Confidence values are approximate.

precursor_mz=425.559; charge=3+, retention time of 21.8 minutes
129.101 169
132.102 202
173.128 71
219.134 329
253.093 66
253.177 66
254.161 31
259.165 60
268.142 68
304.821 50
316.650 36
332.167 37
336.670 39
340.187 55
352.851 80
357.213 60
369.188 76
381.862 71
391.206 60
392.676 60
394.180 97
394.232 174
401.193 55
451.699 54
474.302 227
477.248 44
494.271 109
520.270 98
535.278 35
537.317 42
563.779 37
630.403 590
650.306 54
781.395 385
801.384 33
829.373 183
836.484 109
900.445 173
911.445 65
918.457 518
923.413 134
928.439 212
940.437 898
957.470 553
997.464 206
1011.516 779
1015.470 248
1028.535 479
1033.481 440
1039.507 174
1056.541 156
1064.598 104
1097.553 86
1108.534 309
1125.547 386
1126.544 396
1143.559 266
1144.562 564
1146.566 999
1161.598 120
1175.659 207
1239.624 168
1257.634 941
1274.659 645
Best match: KLDQDGDGKVSL - 99%
Modifications: none
Share of listed intensity explained: 51%
Bond coverage: 7 of 11
Neutral mass: 1273.655 Da
Order not shown by the fragments: Q4-G8
Annotated peaks:
129.101 169 unknown
132.102 202 y1
173.128 71 unknown
219.134 329 y2
253.093 66 unknown
253.177 66 unknown
254.161 31 unknown
259.165 60 unknown
268.142 68 unknown
304.821 50 unknown
316.650 36 unknown
332.167 37 unknown
336.670 39 unknown
340.187 55 b3-17
352.851 80 unknown
357.213 60 b3
369.188 76 unknown
381.862 71 unknown
391.206 60 unknown
392.676 60 unknown
394.180 97 unknown
394.232 174 unknown
401.193 55 unknown
451.699 54 unknown
474.302 227 unknown
477.248 44 unknown
494.271 109 unknown
520.270 98 unknown
535.278 35 unknown
537.317 42 unknown
563.779 37 b11-17^2
630.403 590 unknown
650.306 54 unknown
781.395 385 unknown
801.384 33 unknown
829.373 183 b8
836.484 109 unknown
900.445 173 y9-18
911.445 65 unknown
918.457 518 y9
923.413 134 unknown
928.439 212 unknown
940.437 898 b9-17
957.470 553 b9
997.464 206 unknown
1011.516 779 unknown
1015.470 248 y10-18
1028.535 479 a10
1033.481 440 y10
1039.507 174 b10-17
1056.541 156 b10
1064.598 104 unknown
1097.553 86 unknown
1108.534 309 unknown
1125.547 386 b11-18
1126.544 396 b11-17
1143.559 266 b11
1144.562 564 unknown
1146.566 999 y11
1161.598 120 unknown
1175.659 207 unknown
1239.624 168 unknown
1257.634 941 unknown
1274.659 645 p

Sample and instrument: The sample was taken from Homo sapiens. Sample details: strain: C1R.B*07:02; material: B-lymphoblastoid cells; genotype: transfected with HLA-B*07:02; treatment: uninfected; extract: HLA class I peptides immunopurified with W6/32 antibody; fraction: pool 3. No protease was used to prepare these peptides. Instrument | Q Exactive.